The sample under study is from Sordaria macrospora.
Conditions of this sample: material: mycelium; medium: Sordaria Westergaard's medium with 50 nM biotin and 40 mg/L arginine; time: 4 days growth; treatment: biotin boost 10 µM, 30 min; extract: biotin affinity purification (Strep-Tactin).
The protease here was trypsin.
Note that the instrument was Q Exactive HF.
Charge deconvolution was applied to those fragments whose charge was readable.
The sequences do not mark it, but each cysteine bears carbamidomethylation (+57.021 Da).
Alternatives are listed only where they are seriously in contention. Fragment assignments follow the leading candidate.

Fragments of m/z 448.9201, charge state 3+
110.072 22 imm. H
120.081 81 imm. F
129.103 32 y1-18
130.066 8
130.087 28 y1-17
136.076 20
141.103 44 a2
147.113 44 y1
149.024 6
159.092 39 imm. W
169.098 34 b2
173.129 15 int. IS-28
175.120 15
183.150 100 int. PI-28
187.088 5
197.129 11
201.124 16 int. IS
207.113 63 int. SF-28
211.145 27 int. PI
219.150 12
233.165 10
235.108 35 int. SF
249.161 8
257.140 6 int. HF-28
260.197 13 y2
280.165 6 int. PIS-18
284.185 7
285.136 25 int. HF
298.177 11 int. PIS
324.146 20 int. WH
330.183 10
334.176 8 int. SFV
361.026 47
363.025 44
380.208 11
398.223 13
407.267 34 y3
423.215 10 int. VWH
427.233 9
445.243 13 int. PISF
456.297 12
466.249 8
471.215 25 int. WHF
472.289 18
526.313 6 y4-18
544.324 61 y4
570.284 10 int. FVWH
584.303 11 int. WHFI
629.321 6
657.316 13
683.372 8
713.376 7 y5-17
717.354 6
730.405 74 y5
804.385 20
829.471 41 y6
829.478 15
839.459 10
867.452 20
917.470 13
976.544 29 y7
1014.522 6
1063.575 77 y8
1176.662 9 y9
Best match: APISFVWHFIK (confidence 0.99)
Mods: none | Monoisotopic mass: 1343.7390 Da | Share of listed intensity explained: 73% | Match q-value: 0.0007 | Protein match: Bet v1-like protein (SMACR_00808, A0A8S8ZYQ9) | Protein positions: 22-32 | Taxon: Sordaria macrospora | Precursor neutral mass: 1343.738 Da | Order not shown by the fragments: A1-P2